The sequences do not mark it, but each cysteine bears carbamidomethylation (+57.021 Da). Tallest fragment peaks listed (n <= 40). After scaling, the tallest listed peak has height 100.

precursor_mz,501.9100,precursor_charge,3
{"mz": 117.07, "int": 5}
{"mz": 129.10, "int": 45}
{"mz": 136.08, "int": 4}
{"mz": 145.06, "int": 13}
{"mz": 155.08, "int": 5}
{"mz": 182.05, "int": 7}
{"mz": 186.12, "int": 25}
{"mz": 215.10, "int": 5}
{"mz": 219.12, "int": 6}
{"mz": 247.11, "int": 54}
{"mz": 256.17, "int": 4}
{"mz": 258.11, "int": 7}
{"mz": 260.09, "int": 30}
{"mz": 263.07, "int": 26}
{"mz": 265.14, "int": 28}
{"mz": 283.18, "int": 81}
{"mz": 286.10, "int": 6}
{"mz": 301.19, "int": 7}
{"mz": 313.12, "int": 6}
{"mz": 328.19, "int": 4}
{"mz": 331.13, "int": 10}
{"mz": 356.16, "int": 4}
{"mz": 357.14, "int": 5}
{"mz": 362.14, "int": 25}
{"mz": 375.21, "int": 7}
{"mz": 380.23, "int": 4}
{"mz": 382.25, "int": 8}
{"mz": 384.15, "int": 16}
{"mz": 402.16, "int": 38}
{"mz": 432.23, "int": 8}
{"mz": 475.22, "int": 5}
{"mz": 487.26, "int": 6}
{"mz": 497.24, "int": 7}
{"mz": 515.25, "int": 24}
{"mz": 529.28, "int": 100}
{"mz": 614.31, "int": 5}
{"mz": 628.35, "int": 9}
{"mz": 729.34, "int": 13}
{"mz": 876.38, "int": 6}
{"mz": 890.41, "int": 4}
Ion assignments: 247.11 is y2 +PM, 375.21 is y3 +K, 432.23 is y4 +G, 529.28 is y5 +P, 265.14 is y5++, 628.35 is y6 +V, 890.41 is y8 +DM(ox), 145.06 is b2 +SG, 260.09 is b3 +D, 331.13 is b4 +A, 402.16 is b5 +A, 515.25 is b6 +I, 614.31 is b7 +V, 729.34 is b8 +D, 876.38 is b9 +M(ox), 313.12 is b4-H2O, 384.15 is b5-H2O, 497.24 is b6-H2O, 117.07 is a2, 487.26 is a6, 155.08 is PG internal, 186.12 is GK internal, 215.10 is VD internal, 256.17 is AAI internal, 258.11 is DAA internal, 263.07 is DM(ox) internal, 283.18 is PGK internal, 328.19 is IVD internal, 362.14 is VDM(ox) internal, 380.23 is PGKP internal, 382.25 is VPGK internal, 475.22 is IVDM(ox) internal
Peptide call: SGDAAIVDM(ox)VPGKPM
Confidence in the match: 90%
Lower-ranked matches: none close
Mods: oxidation on M9
Formula: C63H106N16O22S2
Calculated monoisotopic mass: 1502.7109 Da
Error: -1.8 ppm
Explained intensity: 87%
Neutral mass: 1502.708 Da

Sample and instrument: Taxon: Homo sapiens. Fragmentation by HCD.